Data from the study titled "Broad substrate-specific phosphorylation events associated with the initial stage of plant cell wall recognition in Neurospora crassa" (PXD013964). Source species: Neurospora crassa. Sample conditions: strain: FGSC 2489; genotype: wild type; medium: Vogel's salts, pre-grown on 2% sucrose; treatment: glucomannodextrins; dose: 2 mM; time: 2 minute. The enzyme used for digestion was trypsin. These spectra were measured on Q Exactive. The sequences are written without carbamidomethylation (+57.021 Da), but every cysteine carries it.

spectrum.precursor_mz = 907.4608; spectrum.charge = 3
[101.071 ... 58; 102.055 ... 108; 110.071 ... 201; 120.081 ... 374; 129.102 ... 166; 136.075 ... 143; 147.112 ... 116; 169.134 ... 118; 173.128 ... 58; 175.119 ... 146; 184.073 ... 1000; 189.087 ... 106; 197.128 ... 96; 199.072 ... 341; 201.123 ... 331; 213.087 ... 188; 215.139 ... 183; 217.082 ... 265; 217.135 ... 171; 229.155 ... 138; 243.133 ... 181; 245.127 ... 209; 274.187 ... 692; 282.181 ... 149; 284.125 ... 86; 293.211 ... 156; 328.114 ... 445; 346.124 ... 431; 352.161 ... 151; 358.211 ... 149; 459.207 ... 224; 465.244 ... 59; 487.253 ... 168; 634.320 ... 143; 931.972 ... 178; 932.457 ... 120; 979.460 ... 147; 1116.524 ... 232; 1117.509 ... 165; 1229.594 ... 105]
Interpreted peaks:
y1 +R 175.119
y2 +V 274.187
y8 979.460
y9 +H 1116.524
y10 +I 1229.594
y15(2+) 931.972
b2 +DT 217.082
b3 +E 346.124
b4 +L 459.207
b2-H2O 199.072
b3-H2O 328.114
a2 189.087
int. VP-CO 169.134
int. SL-CO 173.128
int. VP 197.128
int. SL 201.123
int. PD 213.087
int. EL-CO 215.139
int. PF-CO 217.135
int. EL 243.133
int. PF 245.127
int. PFL 358.211
int. PFLE 487.253
int. PFLEF 634.320
imm E 102.055
imm H 110.071
imm F 120.081
Proposed peptides: {"DTELVSLVPFLEFIHTMNFPDVR selected as M+1": "45%"}
Precursor neutral mass: 2719.361 Da (M+1 peak)